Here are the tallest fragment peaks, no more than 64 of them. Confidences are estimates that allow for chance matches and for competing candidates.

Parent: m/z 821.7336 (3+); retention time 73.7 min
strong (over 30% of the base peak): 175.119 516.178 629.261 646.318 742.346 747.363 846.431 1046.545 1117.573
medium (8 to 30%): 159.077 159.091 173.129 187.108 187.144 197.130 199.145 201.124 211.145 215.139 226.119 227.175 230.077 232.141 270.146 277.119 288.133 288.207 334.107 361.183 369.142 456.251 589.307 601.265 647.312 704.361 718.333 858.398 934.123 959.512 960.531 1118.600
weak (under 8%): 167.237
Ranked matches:
1. [Gln->pyro-Glu]-QAADM[Oxidation]ILLDDNFASIVTGVEEGR (99%)
Modified residues: cyclisation to pyroglutamate on the N-terminus and oxidation on M5
Molecular formula: C105H167N27O39S
Monoisotopic mass: 2462.1635 Da
Precursor error: +6.3 ppm
Share of listed intensity explained: 74%
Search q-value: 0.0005
Order not shown by the fragments: Q1-D4, L8-F12, G18-E20
Identified fragments: int. AS (159.077), int. SI-CO (173.129), y1 (175.119), int. SI (201.124), a3 (226.119), int. IL (227.175), int. DN (230.077), y2 (232.141), int. ADM[Oxidation] (334.107), y3 (361.183), b4 (369.142), b5 (516.178), a6 (601.265), b6 (629.261), y6 (646.318), b7 (742.346), y7 (747.363), y8 (846.431), y9 (959.512), y10 (1046.545), y11 (1117.573)

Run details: Experimental condition: organism: Pseudodiploria clivosa; material: coral nubbin (tissue with skeleton). Peptides were produced with trypsin as the protease. MS instrument: Orbitrap Fusion Lumos.